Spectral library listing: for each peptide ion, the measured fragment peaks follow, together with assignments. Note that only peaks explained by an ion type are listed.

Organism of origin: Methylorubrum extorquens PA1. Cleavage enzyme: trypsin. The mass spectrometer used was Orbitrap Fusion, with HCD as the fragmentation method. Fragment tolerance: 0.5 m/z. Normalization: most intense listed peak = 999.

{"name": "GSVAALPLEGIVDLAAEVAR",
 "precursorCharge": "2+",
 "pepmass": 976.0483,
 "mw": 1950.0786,
 "peak_mz": [226.15, 287.11, 297.16, 315.10, 358.14, 368.14, 386.22, 471.34, 481.26, 482.19, 499.23, 545.17, 616.39, 726.94, 729.55, 783.57, 844.55, 943.58, 944.50, 1113.69, 1114.59, 1242.77, 1452.84, 1453.84],
 "height": [96, 126, 124, 203, 118, 708, 526, 168, 831, 137, 183, 138, 127, 517, 192, 206, 260, 383, 94, 413, 124, 217, 999, 291],
 "label": ["b3-H2O", "a4", "b4-H2O", "b4", "a5", "b5-H2O", "b5", "a6", "b6-H2O", "b6-H2O isotope", "b6", "y5", "y6", "y14²⁺", "y7", "y15²⁺", "y8", "y9", "y9 isotope", "y11", "y11 isotope", "y12", "y14", "y14 isotope"]}
Confidence: 0.99

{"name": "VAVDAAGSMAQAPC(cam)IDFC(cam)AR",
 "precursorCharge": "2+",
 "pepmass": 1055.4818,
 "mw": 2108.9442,
 "peak_mz": [385.12, 406.07, 428.27, 456.11, 553.41, 653.59, 668.17, 1038.49, 1039.53, 1109.57, 1308.81, 1309.72, 1583.78],
 "height": [204, 443, 680, 209, 550, 278, 296, 999, 810, 622, 331, 290, 344],
 "label": ["b4", "y3", "a5", "b5", "y4", "b8-H2O", "y5", "y8", "y8 isotope", "y9", "y11", "y11 isotope", "y14"]}
Confidence: 0.99